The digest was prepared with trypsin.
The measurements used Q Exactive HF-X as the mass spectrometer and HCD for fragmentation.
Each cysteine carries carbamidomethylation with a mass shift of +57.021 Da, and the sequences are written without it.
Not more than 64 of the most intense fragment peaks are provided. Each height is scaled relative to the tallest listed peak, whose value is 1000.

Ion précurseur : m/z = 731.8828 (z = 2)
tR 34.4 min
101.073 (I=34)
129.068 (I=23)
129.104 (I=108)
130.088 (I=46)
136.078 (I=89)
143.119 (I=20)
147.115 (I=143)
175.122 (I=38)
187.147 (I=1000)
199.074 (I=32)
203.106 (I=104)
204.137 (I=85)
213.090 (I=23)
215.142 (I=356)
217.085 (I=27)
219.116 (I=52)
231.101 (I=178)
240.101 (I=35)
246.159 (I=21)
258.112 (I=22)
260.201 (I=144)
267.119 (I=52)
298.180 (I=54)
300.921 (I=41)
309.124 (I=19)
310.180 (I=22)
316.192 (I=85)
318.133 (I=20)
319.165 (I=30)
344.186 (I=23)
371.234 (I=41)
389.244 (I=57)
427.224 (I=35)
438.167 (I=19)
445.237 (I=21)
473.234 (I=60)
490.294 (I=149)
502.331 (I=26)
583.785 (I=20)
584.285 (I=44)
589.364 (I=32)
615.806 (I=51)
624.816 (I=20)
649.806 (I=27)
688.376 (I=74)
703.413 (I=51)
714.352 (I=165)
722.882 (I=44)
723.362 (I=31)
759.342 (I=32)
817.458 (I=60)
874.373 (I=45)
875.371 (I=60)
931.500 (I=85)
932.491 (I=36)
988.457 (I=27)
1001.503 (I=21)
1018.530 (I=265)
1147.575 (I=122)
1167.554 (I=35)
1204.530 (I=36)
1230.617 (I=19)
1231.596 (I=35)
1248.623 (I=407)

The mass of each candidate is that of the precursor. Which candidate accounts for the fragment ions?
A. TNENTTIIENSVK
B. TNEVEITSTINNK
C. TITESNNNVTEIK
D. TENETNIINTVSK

C
How many b and y ions does each candidate match? 1 for A, 1 for B, 13 for C and 2 for D.

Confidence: confident
Ion assignments:
| m/z | ion |
|---|---|
| 187.147 | a2 |
| 1248.623 | y11 |
| 215.142 | b2 |
| 1018.530 | y9 |
| 231.101 | int(TE) |
| 490.294 | y4 |
| 260.201 | y2 |
| 147.115 | y1 |
| 1147.575 | y10 |
| 129.104 | y1-18 |
| 203.106 | int(TE-28) |
| 316.192 | b3 |
| 931.500 | y8 |
| 817.458 | y7 |
| 389.244 | y3 |
| 298.180 | b3-18 |
| 615.806 | y11-18^2 |
| 703.413 | y6 |
| 130.088 | y1-17 |
| 722.882 | precursor-18^2 |
| 371.234 | y3-18 |
| 1231.596 | y11-17 |
| 427.224 | b4-18 |
| 199.074 | int(ES-18) |
| 589.364 | y5 |
| 217.085 | int(ES) |
| 344.186 | int(ITE) |
| 213.090 | int(TE-18) |
| 445.237 | b4 |
| 1001.503 | y9-17 |
| 318.133 | int(TES) |
| 624.816 | y11^2 |
| 1230.617 | y11-18 |